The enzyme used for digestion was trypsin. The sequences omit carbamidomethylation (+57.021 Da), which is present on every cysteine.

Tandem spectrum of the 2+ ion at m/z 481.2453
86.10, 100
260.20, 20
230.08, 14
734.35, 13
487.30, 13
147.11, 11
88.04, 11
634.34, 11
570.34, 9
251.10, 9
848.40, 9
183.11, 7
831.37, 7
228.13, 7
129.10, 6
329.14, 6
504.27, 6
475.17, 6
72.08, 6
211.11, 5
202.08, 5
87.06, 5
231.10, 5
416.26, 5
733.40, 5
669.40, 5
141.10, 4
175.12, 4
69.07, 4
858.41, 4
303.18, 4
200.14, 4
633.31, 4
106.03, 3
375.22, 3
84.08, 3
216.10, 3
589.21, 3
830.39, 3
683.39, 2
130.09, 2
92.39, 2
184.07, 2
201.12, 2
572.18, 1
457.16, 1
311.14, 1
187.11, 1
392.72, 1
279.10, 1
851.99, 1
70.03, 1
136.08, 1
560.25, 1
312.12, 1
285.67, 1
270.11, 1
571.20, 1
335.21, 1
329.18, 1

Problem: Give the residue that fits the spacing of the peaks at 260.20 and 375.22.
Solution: Delta = 115.02; match: aspartate (D) (residue mass 115.03).

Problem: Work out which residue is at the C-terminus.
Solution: K, that is, lysine.

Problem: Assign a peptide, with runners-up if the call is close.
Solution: INTEEDIK
ID confidence: very high, 99%
Close rivals: n/a

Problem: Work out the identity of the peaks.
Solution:
84.08 → immonium K-17
86.10 → immonium L/I
87.06 → immonium N
88.04 → immonium D
129.10 → y1-18
130.09 → y1-17
147.11 → y1
200.14 → a2
211.11 → b2-17
216.10 → int NT
228.13 → b2
231.10 → int TE
260.20 → y2
329.18 → b3
375.22 → y3
475.17 → int TEED
504.27 → y4
633.31 → y5
734.35 → y6
830.39 → y7-18
831.37 → y7-17
848.40 → y7